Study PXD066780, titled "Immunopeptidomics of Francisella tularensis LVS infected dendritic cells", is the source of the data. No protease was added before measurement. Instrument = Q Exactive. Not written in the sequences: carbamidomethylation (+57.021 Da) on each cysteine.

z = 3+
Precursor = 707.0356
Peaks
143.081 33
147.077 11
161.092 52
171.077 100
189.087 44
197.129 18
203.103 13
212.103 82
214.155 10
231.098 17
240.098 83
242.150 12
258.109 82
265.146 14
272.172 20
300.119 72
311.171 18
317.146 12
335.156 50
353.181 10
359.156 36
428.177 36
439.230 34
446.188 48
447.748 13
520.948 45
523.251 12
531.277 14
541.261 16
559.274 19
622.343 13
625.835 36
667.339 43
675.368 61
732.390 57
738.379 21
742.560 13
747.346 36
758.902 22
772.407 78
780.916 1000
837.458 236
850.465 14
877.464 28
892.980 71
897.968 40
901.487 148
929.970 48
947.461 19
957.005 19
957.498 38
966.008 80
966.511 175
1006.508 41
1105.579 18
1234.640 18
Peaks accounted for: [(272.17, "y2"), (447.75, "y8++"), (625.84, "y11++"), (675.37, "y12++"), (732.39, "y13++"), (780.92, "y14++"), (901.49, "y16++"), (966.01, "y17++"), (189.09, "b2"), (446.19, "b4"), (559.27, "b5"), (622.34, "y5-NH3"), (877.46, "y8-NH3"), (1006.51, "y9-NH3"), (1105.58, "y10-NH3"), (772.41, "y14-NH3++"), (892.98, "y16-NH3++"), (957.01, "y17-H2O++"), (957.50, "y17-NH3++"), (171.08, "b2-H2O"), (300.12, "b3-H2O"), (428.18, "b4-H2O"), (541.26, "b5-H2O"), (161.09, "a2"), (531.28, "a5"), (203.10, "int. TE-CO"), (212.10, "int. PN"), (214.16, "int. QL-CO"), (231.10, "int. TE"), (240.10, "int. EQ-H2O"), (242.15, "int. QL"), (258.11, "int. EQ"), (311.17, "int. PNV"), (353.18, "int. GPTP"), (359.16, "int. TEQ"), (439.23, "int. PNVQ"), (667.34, "int. PNVQVE"), (966.51, "y17++ iso1")]
Proposed peptide: STEQLPNVQVEGPTPNRPR
Estimated probability: 98%
Not ruled out: none
Mods: none | Calculated mass: 2118.0818 Da | Mass error: +1.5 ppm | Intensity explained: 81% | From protein: Cytokine receptor common subunit beta (Csf2rb, P26955) | Taxon: Mus musculus | Order taken from the database: S1-T2, Q9-E11, G12-R17, P18-R19